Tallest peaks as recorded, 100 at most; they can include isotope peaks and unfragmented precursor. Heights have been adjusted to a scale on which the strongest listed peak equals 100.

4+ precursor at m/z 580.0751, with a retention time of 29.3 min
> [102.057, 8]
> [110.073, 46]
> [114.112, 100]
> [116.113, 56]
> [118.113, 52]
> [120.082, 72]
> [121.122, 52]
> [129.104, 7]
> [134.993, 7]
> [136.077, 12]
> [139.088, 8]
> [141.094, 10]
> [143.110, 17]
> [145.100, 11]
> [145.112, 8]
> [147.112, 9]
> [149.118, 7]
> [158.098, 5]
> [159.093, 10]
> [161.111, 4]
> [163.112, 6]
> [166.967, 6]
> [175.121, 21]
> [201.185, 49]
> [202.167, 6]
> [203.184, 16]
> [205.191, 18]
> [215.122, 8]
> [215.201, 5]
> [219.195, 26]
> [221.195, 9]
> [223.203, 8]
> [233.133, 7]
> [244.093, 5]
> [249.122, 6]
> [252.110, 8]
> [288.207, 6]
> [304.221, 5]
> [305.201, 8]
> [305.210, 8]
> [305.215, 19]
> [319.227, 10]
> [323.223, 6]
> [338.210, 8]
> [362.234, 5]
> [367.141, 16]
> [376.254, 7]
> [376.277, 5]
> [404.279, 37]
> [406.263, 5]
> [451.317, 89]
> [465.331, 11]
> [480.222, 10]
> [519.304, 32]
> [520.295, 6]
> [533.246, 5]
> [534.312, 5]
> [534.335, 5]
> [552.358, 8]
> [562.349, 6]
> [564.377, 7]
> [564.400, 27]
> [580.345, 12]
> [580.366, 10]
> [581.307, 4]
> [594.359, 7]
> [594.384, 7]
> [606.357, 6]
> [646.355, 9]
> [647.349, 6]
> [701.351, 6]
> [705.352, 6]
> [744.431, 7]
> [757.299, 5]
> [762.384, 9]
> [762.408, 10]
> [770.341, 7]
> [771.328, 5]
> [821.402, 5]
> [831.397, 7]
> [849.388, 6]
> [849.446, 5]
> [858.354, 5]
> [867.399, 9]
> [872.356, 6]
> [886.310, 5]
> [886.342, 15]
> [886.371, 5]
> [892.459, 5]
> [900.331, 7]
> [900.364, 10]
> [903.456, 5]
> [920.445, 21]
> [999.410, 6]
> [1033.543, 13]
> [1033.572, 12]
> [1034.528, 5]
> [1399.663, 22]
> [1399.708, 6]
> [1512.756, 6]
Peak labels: 451.317 -> y1 | 564.400 -> y2 | 404.279 -> b1 | 519.304 -> b2 | 762.384 -> b4 | 920.445 -> b6 | 1033.543 -> b7 | 1399.663 -> b10 | 1512.756 -> b11 | 831.397 -> b5-H2O | 892.459 -> a6 | 110.073 -> imm(H) | 305.210 -> intact tag | 114.112 -> reporter ion | 116.113 -> reporter ion | 118.113 -> reporter ion | 121.122 -> reporter ion
Candidate: [iTRAQ8plex]-VDQDSALHNDLQILK[iTRAQ8plex], 99%
Modifications: an iTRAQ 8-plex tag on the N-terminus and an iTRAQ 8-plex tag on K15
Precursor error: -8.0 ppm
Explained intensity: 43%

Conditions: Species sampled: Felis catus. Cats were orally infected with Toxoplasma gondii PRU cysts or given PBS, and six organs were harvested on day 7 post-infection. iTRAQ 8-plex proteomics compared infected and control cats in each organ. Sample details: time: 7 days post-infection. The proteins were cleaved with trypsin. The mass spectrometer used for acquisition was TripleTOF 5600.